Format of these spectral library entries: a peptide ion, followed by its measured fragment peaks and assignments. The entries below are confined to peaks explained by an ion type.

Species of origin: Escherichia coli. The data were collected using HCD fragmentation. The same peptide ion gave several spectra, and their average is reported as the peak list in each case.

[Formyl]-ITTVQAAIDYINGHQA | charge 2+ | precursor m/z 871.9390
136.076 35 immonium Y
173.128 12 internal TV-28
183.113 8 internal TV-18
185.129 14 internal AI
195.090 8 internal GH
200.103 8 y2-18
201.124 11 internal TV
215.140 16 a2
225.124 12 b2-18
256.167 9 internal AAI
266.125 9 internal HQ
326.171 100 b3-18
344.182 22 b3
355.172 17 y3
412.194 8 y4
425.241 45 b4-18
443.250 27 b4
526.242 15 y5
639.326 8 y6
642.344 19 b6
1101.538 12 y10
1172.563 8 y11
1283.606 10 y12-17
How sure: strong, 95%

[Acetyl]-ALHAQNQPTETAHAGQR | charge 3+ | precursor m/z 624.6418
101.071 35 immonium Q
110.072 100 immonium H
175.119 73 y1
209.104 26 internal HA
209.127 36 b2-18
284.651 34 y5^2
431.236 41 y4
534.268 39 y10^2
549.264 60 y15^3
549.596 76 y15^3 13C
568.293 56 y5
618.638 73 p-18^3
618.958 55 p-17^3
639.327 35 y6
677.338 28 b6
740.380 33 y7
754.861 47 y14^2
805.394 40 b7
823.390 61 y15^2
869.416 42 y8
1067.526 66 y10
How sure: very strong, 99%